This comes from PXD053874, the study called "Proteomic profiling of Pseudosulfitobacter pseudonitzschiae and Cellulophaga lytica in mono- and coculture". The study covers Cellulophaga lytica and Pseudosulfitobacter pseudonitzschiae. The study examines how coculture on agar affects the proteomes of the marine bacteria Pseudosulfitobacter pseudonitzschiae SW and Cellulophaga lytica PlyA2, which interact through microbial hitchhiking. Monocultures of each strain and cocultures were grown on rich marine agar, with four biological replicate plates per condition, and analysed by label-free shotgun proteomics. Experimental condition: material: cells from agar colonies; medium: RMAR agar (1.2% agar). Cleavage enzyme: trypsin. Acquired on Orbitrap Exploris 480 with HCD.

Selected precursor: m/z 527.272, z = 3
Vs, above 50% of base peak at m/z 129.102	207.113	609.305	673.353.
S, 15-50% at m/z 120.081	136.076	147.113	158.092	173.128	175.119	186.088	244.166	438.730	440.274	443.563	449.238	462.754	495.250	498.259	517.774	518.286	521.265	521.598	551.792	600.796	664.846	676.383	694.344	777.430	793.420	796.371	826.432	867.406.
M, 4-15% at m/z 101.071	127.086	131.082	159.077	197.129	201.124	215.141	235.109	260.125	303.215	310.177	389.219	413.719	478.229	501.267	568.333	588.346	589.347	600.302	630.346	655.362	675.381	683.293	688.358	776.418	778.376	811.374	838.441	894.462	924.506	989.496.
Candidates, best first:
1. SFKDLYGNSQHRK (prob. 0.99)
Modified residues: none | Matched intensity: 55% | Backbone bonds with an ion: 11 of 12 | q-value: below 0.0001 | Protein: Co-chaperone DjlA N-terminal domain-containing protein (Celly_1748, F0RBF0) | Residues: 2-14 | Organism: Cellulophaga lytica | Precursor neutral mass: 1578.794 Da
Fragment annotation: y1-H2O at 129.102, y11²⁺ at 673.353, y10²⁺ at 609.305, a2 at 207.113, immonium F at 120.081, immonium Y at 136.076, y8²⁺ at 495.250, y9²⁺ at 551.792, y7 at 826.432, p-NH3³⁺ at 521.598, y1 at 147.113, y11³⁺ at 449.238, y10-NH3²⁺ at 600.796, y12³⁺ at 498.259, y11-NH3²⁺ at 664.846, y3 at 440.274, p-H2O³⁺ at 521.265, immonium Q at 101.071, y5 at 655.362, y7²⁺ at 413.719, y8 at 989.496, b2 at 235.109, y2 at 303.215, y4 at 568.333, y10-H2O²⁺ at 600.302, b4 at 478.229